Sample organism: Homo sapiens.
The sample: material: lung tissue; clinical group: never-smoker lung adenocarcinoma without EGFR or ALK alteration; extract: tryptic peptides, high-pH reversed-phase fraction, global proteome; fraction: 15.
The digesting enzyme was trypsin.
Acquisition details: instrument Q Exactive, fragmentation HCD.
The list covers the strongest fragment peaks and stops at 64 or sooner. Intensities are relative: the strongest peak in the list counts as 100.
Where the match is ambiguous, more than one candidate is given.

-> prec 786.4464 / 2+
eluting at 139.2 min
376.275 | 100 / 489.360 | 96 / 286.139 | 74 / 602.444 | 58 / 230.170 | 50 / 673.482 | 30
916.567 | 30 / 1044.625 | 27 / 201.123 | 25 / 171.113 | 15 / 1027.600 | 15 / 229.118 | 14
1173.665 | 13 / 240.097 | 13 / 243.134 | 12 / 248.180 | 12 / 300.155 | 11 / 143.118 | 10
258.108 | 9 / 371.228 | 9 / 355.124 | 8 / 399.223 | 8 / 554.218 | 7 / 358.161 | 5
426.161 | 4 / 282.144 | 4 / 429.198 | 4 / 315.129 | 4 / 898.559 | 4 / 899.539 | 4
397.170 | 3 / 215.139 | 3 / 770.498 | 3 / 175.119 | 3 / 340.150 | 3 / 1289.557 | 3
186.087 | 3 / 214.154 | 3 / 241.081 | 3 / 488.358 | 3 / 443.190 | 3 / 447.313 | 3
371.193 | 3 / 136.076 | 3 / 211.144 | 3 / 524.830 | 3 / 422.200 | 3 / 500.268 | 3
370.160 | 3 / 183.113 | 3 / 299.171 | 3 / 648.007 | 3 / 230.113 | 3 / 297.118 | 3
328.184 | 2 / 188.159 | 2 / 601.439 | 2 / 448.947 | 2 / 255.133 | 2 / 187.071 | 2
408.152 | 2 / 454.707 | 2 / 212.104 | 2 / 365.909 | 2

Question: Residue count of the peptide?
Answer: Peptide length = 12 residues.

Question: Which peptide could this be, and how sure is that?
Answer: VADLEQENALLK(+229.16) (firm)

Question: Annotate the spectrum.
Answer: y1 at 376.275 | y2 at 489.360 | y3 at 602.444 | y4 at 673.482 | y6 at 916.567 | y7 at 1044.625 | y8 at 1173.665 | b2 at 171.113 | b3 at 286.139 | b4 at 399.223 | y5-NH3 at 770.498 | y6-H2O at 898.559 | y6-NH3 at 899.539 | y7-NH3 at 1027.600 | a2 at 143.118 | a4 at 371.228 | int(NA) at 186.087 | int(AD) at 187.071 | int(DL-CO) at 201.123 | int(LE-CO) at 215.139 | int(DL) at 229.118 | int(EQ-CO) at 230.113 | int(EQ-H2O) at 240.097 | int(LE) at 243.134 | int(EQ) at 258.108 | int(ENA-H2O) at 297.118 | int(NAL) at 299.171 | int(ADL) at 300.155 | int(ENA) at 315.129 | int(DLE-H2O) at 340.150 | int(DLE) at 358.161 | int(LEQ) at 371.193 | int(ADLE) at 429.198 | int(QENA) at 443.190 | intact tag at 230.170